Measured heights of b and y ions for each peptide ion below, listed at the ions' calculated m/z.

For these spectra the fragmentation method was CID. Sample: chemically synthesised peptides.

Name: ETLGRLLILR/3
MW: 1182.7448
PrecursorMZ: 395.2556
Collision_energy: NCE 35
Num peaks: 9
175.1190 4 y1
257.6892 7 y4²⁺
288.2030 23 y2
314.2312 3 y5²⁺
401.2871 100 y3
420.7925 62 y7²⁺
477.3346 18 y8²⁺
514.3712 25 y4
627.4552 1 y5

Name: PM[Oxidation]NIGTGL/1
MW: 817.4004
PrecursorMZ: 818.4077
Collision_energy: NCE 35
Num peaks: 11
245.0954 11 b2
290.1711 4 y3
347.1925 6 y4
359.1384 37 b3
460.2766 7 y5
472.2224 100 b4
529.2439 15 b5
574.3195 38 y6
630.2916 33 b6
687.3130 12 b7
721.3549 6 y7

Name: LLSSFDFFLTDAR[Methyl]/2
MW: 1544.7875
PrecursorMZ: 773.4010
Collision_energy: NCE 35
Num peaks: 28
227.1754 6 b2
260.1717 27 y2
314.2074 6 b3
375.1987 20 y3
401.2395 2 b4
442.2372 5 y7²⁺
476.2463 47 y4
499.7507 2 y8²⁺
548.3079 13 b5
573.2849 13 y9²⁺
589.3304 57 y5
616.8010 18 y10²⁺
660.3170 43 y11²⁺
663.3348 27 b6
716.8590 16 y12²⁺
736.3988 100 y6
810.4033 12 b7
883.4672 46 y7
957.4716 14 b8
998.4942 81 y8
1070.5557 14 b9
1145.5626 32 y9
1171.6034 7 b10
1232.5946 22 y10
1286.6304 15 b11
1319.6266 59 y11
1357.6675 7 b12
1432.7107 1 y12

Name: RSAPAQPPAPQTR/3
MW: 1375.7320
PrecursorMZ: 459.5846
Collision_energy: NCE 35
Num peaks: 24
175.1190 3 y1
206.6188 3 b4²⁺
242.1373 3 b5²⁺
251.1426 7 y4²⁺
306.1666 29 b6²⁺
315.1775 4 b3
335.1876 2 y6²⁺
354.6930 9 b7²⁺
383.7140 100 y7²⁺
403.2194 3 b8²⁺
404.2252 2 y3
438.7379 11 b9²⁺
447.7432 15 y8²⁺
483.2674 9 b5
501.2780 5 y4
531.7881 8 y10²⁺
551.2936 3 b11²⁺
567.3067 2 y11²⁺
572.3151 3 y5
601.8174 2 b12²⁺
610.8228 4 y12²⁺
611.3260 70 b6
669.3679 9 y6
766.4206 25 y7

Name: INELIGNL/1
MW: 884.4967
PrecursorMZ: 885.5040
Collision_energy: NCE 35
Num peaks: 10
303.1663 2 y3
357.1768 37 b3
416.2504 23 y4
470.2609 66 b4
529.3344 12 y5
583.3450 78 b5
640.3665 23 b6
658.3770 14 y6
754.4094 100 b7
772.4199 12 y7

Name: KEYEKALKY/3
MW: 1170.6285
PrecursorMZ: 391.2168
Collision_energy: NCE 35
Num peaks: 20
182.0812 23 y1
247.6523 23 y4²⁺
258.1448 2 b2
310.1761 10 y2
311.6998 19 y5²⁺
339.6765 2 b5²⁺
375.1951 2 b6²⁺
376.2211 18 y6²⁺
421.2082 3 b3
423.2602 19 y3
431.7371 2 b7²⁺
457.7527 23 y7²⁺
494.2973 31 y4
495.7846 100 b8²⁺
522.2740 48 y8²⁺
550.2507 7 b4
622.3923 2 y5
678.3457 4 b5
751.4349 2 y6
862.4669 4 b7

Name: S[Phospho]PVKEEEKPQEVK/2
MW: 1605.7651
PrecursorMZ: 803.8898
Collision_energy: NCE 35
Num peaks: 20
246.1812 3 y2
364.1268 4 b3
375.2238 1 y3
492.2218 1 b4
558.2826 1 y9²⁺
600.3351 27 y5
621.2643 2 b5
622.3301 20 y10²⁺
671.8643 71 y11²⁺
720.3907 100 y12²⁺
728.4301 18 y6
730.8371 16 b12²⁺
750.3069 3 b6
857.4727 8 y7
879.3495 7 b7
986.5153 8 y8
1007.4445 4 b8
1115.5579 12 y9
1243.6528 11 y10
1361.5985 2 b11

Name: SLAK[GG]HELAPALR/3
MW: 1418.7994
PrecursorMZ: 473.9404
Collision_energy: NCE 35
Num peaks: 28
175.1190 2 y1
201.1234 18 b2
228.6501 24 y4²⁺
264.1686 3 y5²⁺
272.1605 4 b3
288.2030 3 y2
326.1823 2 b5²⁺
359.2401 6 y3
390.7036 6 b6²⁺
447.2456 27 b7²⁺
453.7614 10 y8²⁺
456.2929 74 y4
482.7642 20 b8²⁺
514.2984 2 b4
527.3300 20 y5
531.2905 2 b9²⁺
566.8091 2 b10²⁺
574.8304 23 y9²⁺
610.3489 100 y10²⁺
623.3511 2 b11²⁺
640.4141 5 y6
651.3573 3 b5
666.8909 2 y11²⁺
769.4567 1 y7
780.3999 2 b6
893.4839 1 b7
906.5156 1 y8
964.5211 7 b8

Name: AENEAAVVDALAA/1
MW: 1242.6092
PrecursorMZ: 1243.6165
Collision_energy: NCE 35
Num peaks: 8
685.3151 2 b7
784.3835 6 b8
800.4512 2 y9
899.4105 5 b9
970.4476 18 b10
1083.5317 84 b11
1154.5688 100 b12
1172.5793 3 y12